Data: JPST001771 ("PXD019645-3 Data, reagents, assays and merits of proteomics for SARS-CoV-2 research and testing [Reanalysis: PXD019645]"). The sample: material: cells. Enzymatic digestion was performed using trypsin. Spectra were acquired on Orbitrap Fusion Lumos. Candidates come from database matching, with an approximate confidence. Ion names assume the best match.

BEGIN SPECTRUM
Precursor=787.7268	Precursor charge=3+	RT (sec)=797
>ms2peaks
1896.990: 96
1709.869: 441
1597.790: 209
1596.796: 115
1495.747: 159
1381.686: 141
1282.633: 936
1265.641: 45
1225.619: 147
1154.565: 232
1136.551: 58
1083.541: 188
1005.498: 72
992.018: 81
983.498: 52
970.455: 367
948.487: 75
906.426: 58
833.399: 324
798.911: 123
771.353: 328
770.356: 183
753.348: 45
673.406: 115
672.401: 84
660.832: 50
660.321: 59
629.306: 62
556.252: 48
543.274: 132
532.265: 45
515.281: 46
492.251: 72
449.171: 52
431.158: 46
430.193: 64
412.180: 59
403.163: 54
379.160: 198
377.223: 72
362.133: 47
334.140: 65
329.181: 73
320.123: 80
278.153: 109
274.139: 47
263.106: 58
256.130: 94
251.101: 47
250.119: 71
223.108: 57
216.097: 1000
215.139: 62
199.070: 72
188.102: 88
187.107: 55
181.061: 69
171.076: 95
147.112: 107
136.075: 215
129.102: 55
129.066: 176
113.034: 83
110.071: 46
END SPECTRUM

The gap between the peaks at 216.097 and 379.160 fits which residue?
The two peaks differ by 163.063; this matches tyrosine (Y), residue mass 163.063.

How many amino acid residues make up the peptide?
Residues: 22.

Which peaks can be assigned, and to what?
| m/z | ion |
|---|---|
| 216.097 | b2 |
| 1282.633 | y12 |
| 1709.869 | y16 |
| 970.455 | y8 |
| 833.399 | y7 |
| 1154.565 | y10 |
| 136.075 | imm. Y |
| 1597.790 | y15 M+1 |
| 379.160 | b3 |
| 1083.541 | y9 |
| 129.066 | int. GA |
| 1495.747 | y14 |
| 1225.619 | y11 |
| 1381.686 | y13 |
| 798.911 | y15^2+ |
| 1596.796 | y15 |
| 278.153 | y2 |
| 147.112 | y1 |
| 256.130 | int. SSV-18 |
| 188.102 | a2 |
| 992.018 | y19^2+ |
| 948.487 | y18^2+ |
| 329.181 | int. LTN |
| 199.070 | b2-17 |
| 377.223 | y3 |
| 492.251 | y4 |
| 629.306 | y5 |
| 215.139 | int. LT |
| 1136.551 | b11 |
| 223.108 | int. YS-28 |
| 187.107 | int. SV |
| 129.102 | y1-18 |
| 983.498 | y19-17^2+ |
| 449.171 | b4-17 |
| 251.101 | int. YS |
| 362.133 | b3-17 |
| 274.139 | int. SSV |
| 110.071 | imm. H |

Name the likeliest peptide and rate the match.
TNYSSVLTNVGAALHGFHDVMK (confidence 0.99)

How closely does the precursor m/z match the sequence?
The m/z calculates to 787.7267, so the error is +0.1 ppm.